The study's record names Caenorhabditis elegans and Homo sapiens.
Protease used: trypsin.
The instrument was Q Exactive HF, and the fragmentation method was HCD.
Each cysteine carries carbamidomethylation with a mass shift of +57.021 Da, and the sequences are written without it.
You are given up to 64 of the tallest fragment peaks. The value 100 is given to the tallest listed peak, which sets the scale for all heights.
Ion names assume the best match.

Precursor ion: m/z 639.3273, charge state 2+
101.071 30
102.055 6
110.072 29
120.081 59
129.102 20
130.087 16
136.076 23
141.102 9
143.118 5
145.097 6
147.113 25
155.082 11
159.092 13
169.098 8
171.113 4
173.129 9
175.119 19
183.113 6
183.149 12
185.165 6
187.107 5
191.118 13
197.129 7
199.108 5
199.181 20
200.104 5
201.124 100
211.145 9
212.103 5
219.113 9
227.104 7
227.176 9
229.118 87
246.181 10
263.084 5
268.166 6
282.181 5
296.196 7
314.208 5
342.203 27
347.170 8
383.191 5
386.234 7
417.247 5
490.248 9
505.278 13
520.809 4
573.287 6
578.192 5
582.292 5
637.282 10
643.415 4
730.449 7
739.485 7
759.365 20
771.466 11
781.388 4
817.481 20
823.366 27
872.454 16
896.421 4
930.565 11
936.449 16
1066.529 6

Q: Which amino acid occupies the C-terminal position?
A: That is lysine (K).

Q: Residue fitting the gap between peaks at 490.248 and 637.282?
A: Observed 147.034, residue mass 147.035, matched to methionine (M) with oxidation.

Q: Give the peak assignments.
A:
102.06: Imm-E
129.10: y1-H2O
130.09: y1-NH3
147.11: y1
159.09: Imm-W
201.12: a2
229.12: b2
246.18: y2
314.21: a3
342.20: b3
490.25: y4
573.29: y5-CH4SO
578.19: int. WM[Oxidation]DE
637.28: y5
759.37: y6-CH4SO
823.37: y6
872.45: y7-CH4SO
936.45: y7

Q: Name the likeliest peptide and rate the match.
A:
1. DLLLWM[Oxidation]DEVK (99%)
Probable co-eluting peptide: FAQLSSLILER (2+), giving y1 175.12, b2 219.11, b3 347.17, y3 417.25, y5 643.42, y6 730.45, y7 817.48, y8 930.57